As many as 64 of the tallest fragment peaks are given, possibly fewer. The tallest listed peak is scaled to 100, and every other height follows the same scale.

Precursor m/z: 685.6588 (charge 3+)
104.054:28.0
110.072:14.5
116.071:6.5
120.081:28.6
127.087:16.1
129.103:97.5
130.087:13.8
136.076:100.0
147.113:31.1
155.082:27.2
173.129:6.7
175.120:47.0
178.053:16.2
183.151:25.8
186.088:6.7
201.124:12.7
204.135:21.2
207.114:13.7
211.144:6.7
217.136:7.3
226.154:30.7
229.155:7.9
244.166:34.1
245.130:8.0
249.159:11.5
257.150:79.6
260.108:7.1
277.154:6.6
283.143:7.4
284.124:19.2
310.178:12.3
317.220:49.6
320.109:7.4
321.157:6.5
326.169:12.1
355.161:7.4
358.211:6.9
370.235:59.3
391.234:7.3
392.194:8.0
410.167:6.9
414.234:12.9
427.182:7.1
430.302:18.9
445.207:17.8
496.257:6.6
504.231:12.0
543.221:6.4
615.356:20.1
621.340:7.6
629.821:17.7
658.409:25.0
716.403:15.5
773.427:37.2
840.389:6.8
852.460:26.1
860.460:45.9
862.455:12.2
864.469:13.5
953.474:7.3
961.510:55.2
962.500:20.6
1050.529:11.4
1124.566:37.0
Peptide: SGPGEAGMMLYTSGTTNRPK, 0.90
PTMs: none; Chemical formula: C85H139N25O30S2; Calculated mass: 2053.9561 Da; Error: -0.7 ppm; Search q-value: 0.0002; Species: Neurospora crassa
Assignments:
y1 147.11
y2 244.17
y5 615.36
y6 716.40
y7 773.43
y8 860.46
y9 961.51
y10 1124.57
y1-H2O 129.10
y1-NH3 130.09
y2-H2O 226.15
b5-H2O 410.17
internal AGM 260.11
internal PGE 284.12
internal GMM 320.11
internal PGEA 355.16
internal PGEAGM 543.22
imm(M) 104.05
imm(Y) 136.08

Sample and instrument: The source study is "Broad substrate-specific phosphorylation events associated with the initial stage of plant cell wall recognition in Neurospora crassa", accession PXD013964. The analysed material came from Neurospora crassa. Sample details: strain: FGSC 2489; genotype: wild type; medium: Vogel's salts, pre-grown on 2% sucrose; treatment: cellobiose; dose: 0.5%; time: 2 minute. The sample was digested using trypsin. The instrument in this experiment was Q Exactive.